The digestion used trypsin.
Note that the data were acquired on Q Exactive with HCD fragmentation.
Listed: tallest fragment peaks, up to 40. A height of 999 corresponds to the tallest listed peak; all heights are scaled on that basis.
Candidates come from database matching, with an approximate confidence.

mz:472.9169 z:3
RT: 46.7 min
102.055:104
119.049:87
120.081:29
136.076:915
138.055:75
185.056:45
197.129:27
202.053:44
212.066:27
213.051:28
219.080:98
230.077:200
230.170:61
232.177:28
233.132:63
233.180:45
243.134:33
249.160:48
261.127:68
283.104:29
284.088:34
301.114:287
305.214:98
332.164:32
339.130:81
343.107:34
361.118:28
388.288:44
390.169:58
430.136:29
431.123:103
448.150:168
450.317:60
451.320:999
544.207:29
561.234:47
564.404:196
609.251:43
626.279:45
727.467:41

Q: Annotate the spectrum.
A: [(451.320, "y1"), (564.404, "y2"), (727.467, "y3"), (230.077, "b2"), (301.114, "b3"), (448.150, "b4"), (561.234, "b5"), (212.066, "b2-18"), (213.051, "b2-17"), (283.104, "b3-18"), (284.088, "b3-17"), (430.136, "b4-18"), (431.123, "b4-17"), (544.207, "b5-17"), (626.279, "b6-64"), (219.080, "int(AM(ox))"), (233.132, "int(M(ox)L-28)"), (243.134, "int(LE)"), (261.127, "int(M(ox)L)"), (332.164, "int(AM(ox)L)"), (390.169, "int(M(ox)LE)"), (102.055, "immonium E"), (136.076, "immonium Y"), (305.214, "intact tag")]

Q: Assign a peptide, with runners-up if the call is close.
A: DNAM(ox)LEYLK(tmtpro) (0.99)

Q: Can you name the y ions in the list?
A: y1, y2 and y3.

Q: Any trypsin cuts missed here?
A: None present.

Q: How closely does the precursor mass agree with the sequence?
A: theoretical_mz=472.9170; error=-0.2 ppm.